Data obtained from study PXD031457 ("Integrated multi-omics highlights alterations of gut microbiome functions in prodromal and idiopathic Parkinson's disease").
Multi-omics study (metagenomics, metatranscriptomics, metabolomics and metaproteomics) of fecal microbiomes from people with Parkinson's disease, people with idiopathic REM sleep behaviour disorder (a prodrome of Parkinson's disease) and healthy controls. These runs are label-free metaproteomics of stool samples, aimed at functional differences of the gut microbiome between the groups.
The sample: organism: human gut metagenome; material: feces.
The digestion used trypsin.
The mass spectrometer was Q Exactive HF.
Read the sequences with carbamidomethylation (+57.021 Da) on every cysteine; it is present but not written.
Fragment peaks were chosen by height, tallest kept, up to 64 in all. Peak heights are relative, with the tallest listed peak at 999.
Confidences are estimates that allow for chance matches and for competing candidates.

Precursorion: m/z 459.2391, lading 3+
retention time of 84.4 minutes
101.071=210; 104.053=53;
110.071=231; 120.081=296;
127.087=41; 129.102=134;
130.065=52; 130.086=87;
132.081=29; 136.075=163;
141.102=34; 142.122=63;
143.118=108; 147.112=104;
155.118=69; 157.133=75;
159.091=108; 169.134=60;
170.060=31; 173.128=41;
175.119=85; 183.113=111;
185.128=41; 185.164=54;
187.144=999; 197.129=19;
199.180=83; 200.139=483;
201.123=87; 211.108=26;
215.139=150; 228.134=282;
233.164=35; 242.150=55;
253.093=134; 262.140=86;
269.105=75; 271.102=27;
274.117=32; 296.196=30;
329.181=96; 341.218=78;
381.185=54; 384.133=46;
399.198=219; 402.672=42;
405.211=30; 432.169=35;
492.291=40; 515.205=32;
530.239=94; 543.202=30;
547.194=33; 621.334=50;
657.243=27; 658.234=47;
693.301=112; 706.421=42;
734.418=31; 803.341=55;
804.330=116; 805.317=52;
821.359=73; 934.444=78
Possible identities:
1. TLNLIQYMHDK (near certain)
Modified residues: none
Formula: C61H98N16O18S
Theoretical neutral mass: 1374.6966 Da
Explained intensity: 68%
Bonds covered: 9 of 10
Neutral mass: 1374.695 Da
Cleavage: one end was not made by the enzyme
Order taken from the database: T1-L2
Peak assignments: y1 = 147.112, y2 = 262.140, y3 = 399.198, y4 = 530.239, y5 = 693.301, y6 = 821.359, y7 = 934.444, b2 = 215.139, b3 = 329.181, y1-H2O = 129.102, y1-NH3 = 130.086, y3-H2O = 381.185, y6-NH3 = 804.330, y6-NH3²⁺ = 402.672, b2-H2O = 197.129, a2 = 187.144, internal LN-CO = 200.139, internal LN = 228.134, internal IQ = 242.150, internal HD = 253.093, internal MH = 269.105, internal LNL = 341.218, internal MHD = 384.133, internal IQY = 405.211, internal YMH = 432.169, internal YMHD = 547.194, imm Q = 101.071, imm M = 104.053, imm H = 110.071, imm Y = 136.075